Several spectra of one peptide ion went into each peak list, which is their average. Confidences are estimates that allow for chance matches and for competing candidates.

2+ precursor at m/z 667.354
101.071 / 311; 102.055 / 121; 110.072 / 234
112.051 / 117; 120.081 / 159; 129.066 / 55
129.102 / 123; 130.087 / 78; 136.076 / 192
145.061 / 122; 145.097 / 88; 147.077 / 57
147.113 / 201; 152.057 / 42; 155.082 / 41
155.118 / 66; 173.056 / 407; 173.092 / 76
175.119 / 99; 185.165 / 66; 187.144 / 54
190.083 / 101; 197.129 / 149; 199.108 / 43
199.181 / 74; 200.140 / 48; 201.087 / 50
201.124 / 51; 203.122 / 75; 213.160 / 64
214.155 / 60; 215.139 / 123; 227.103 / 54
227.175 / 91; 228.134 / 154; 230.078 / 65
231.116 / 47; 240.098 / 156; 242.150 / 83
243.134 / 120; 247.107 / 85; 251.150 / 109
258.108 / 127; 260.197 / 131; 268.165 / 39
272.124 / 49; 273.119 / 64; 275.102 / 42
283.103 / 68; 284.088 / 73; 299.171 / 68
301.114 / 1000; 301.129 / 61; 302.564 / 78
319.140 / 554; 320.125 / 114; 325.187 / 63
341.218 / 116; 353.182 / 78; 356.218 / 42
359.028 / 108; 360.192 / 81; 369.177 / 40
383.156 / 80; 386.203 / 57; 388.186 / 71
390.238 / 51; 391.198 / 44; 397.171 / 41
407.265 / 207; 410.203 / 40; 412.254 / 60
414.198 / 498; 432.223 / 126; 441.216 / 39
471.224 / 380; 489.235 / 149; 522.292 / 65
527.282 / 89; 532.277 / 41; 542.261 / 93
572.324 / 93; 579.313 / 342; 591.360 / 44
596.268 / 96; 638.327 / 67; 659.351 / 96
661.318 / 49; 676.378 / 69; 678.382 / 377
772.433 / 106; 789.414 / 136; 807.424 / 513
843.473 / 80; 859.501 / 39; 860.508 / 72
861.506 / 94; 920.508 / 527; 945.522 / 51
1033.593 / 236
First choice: [Carbamyl]-EQLLEVGDFLK (almost certain, 99%)
Modifications: carbamylation on the N-terminus | Elemental formula: C60H96N14O20 | Calculated monoisotopic mass: 1332.6925 Da | Matched intensity: 54% | Backbone bonds with an ion: 10 of 10 | Protein: NADH-quinone oxidoreductase subunit C/D (nuoC, P33599) | Residues the ladder does not order: none
Annotated peaks: 101.071 = imm Q | 102.055 = imm E | 120.081 = imm F | 129.102 = y1-H2O+ | 130.087 = y1-NH3+ | 145.061 = a1+ | 147.113 = y1+ | 173.056 = b1+ | 199.181 = internal-LL-CO | 214.155 = internal-QL-CO | 215.139 = internal-LE-CO | 227.175 = internal-LL | 242.150 = internal-QL | 243.134 = internal-LE | 260.197 = y2+ | 272.124 = internal-VGD | 273.119 = a2+ | 283.103 = b2-H2O+ | 284.088 = b2-NH3+ | 301.114 = b2+ | 320.125 = internal-GDF | 356.218 = internal-LLE | 386.203 = a3+ | 390.238 = y3-NH3+ | 397.171 = b3-NH3+ | 407.265 = y3+ | 414.198 = b3+ | 522.292 = y4+ | 527.282 = b4+ | 572.324 = y10-H2O++ | 579.313 = y5+ | 678.382 = y6+ | 789.414 = y7-H2O+ | 807.424 = y7+ | 920.508 = y8+ | 1033.593 = y9+

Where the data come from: Source species: Escherichia coli. Dissociation method: HCD.